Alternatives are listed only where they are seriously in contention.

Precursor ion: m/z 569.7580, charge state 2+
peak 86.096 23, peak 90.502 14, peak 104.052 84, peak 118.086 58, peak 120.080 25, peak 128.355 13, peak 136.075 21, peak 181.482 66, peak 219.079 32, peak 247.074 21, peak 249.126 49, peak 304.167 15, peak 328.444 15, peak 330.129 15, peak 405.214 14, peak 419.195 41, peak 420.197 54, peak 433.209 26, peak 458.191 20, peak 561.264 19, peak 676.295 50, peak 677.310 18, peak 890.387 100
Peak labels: {"y(1) +V": 118.09, "y(2) +M": 249.13, "b(3) +FGV": 304.17, "b(4) +E": 433.21, "b(5) +Q": 561.26, "b(6) +D": 676.30, "b(8) +VD": 890.39, "a(4)": 405.21, "int DM-CO": 219.08, "int DM": 247.07, "int DVD": 330.13, "int QDVD": 458.19, "imm. M": 104.05, "imm. F": 120.08}
Proposed peptides:
1. FGVEQDVDMV [very high]
Mods: none
Chemical formula: C49H75N11O18S
Calculated monoisotopic mass: 1137.5012 Da
Explained intensity: 67%
Cleavages seen: 6 of 9
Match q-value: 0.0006
Protein match: Pyruvate kinase PKM (PKM, P14618)
Position in protein: 231-240
Cleavage: one end was not made by the enzyme

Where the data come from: The sample was prepared from Homo sapiens. The study asks which post-translational modifications leucyl-tRNA synthetase (LARS) acquires when cells are stimulated with amino acids, linked to its lysosomal, mTORC1-activating role. FLAG-tagged LARS expressed in HEK293T cells was affinity-purified after 24 h amino acid starvation or after 1 h amino acid restimulation, and the LARS gel band was analysed for phosphorylation. The sample: strain: HEK293T; material: cells; genotype: overexpression of FLAG-tagged LARS; extract: anti-FLAG affinity purification, in-gel digest of LARS band. Proteolytic enzyme: trypsin. Acquisition instrument: Orbitrap Eclipse.